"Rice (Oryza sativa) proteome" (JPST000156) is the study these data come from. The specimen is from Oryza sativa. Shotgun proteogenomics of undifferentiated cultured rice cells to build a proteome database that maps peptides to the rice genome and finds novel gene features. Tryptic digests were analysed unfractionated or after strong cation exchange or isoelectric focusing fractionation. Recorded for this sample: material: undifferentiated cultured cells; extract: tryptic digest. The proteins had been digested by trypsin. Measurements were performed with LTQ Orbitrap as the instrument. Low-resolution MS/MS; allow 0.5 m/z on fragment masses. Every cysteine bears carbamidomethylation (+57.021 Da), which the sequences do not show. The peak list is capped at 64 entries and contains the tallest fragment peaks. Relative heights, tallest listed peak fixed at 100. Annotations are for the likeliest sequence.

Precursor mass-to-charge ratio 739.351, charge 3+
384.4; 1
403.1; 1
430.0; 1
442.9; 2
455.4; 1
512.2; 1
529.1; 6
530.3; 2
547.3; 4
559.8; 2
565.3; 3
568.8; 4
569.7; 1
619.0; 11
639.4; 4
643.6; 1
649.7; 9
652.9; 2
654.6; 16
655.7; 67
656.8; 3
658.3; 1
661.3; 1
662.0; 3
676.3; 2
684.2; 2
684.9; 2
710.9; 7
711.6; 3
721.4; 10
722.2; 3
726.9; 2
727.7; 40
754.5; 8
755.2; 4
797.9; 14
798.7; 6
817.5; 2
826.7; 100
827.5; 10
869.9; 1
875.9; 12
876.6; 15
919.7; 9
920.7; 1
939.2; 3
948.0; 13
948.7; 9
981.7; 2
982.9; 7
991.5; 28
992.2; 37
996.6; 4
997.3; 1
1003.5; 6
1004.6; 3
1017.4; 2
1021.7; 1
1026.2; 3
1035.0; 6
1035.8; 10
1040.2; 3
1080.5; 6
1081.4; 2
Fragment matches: y5 = 639.4 | y9 = 1080.5 | y10²⁺ = 619.0 | y11²⁺ = 654.6 | y12²⁺ = 710.9 | y14²⁺ = 797.9 | y15²⁺ = 826.7 | y16²⁺ = 875.9 | y17²⁺ = 919.7 | y18²⁺ = 948.0 | y19²⁺ = 991.5 | y20²⁺ = 1035.0 | b6 = 565.3 | b12²⁺ = 568.8 | b6-H2O = 547.3 | y9 isotope = 1081.4
Best match: FSSGSVGSSIARPNDDYMAVR, probability 0.99
Modifications: none
Theoretical neutral mass: 2215.0328 Da
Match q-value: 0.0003
Order not shown by the fragments: P13-D16, Y17-R21